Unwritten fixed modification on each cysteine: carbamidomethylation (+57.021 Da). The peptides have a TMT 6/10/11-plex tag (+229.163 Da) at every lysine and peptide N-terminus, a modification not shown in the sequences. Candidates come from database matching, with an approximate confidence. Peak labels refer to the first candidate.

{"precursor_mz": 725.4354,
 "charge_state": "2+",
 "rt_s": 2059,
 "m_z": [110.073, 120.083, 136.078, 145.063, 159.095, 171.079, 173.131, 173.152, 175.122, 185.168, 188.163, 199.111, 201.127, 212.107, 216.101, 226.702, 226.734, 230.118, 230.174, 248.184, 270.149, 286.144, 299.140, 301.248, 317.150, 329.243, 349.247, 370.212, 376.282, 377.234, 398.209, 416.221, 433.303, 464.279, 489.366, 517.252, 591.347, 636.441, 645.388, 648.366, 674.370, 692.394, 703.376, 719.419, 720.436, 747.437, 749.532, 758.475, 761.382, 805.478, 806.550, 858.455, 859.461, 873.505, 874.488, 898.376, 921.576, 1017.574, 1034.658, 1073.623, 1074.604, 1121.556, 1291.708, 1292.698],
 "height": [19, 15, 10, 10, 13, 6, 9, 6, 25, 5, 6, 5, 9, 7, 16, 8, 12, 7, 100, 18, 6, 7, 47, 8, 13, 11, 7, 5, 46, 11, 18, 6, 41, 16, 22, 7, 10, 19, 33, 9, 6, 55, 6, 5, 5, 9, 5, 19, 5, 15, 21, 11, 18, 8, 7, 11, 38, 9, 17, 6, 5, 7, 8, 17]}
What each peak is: y1+ = 376.282; y2+ = 433.303; y4+ = 645.388; y5+ = 758.475; y6+ = 873.505; y8+ = 1073.623; b2+ = 464.279; b4+ = 692.394; b5+ = 805.478; b7+ = 1017.574; a1+ = 349.247; imm F = 120.083; intact tag = 230.174
Suggested sequence: FSIDLPDGK (0.99)
Modifications: only the fixed ones
Calculated mass: 1448.8281 Da
Error: +19.4 ppm
Matched intensity: 38%
Backbone bonds with an ion: 7 of 8
Order not fixed by the main ion series: P6-D7

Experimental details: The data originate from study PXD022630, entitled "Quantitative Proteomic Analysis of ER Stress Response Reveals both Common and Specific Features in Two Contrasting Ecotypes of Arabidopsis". Sample organism: Arabidopsis thaliana. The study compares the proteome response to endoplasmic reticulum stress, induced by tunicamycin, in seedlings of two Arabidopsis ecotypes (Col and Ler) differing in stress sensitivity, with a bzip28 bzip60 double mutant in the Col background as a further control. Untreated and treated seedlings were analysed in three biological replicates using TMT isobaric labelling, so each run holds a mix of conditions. Sample details: material: whole seedlings. Enzyme used for proteolysis: trypsin. Mass spectrometer Q Exactive, fragmentation HCD.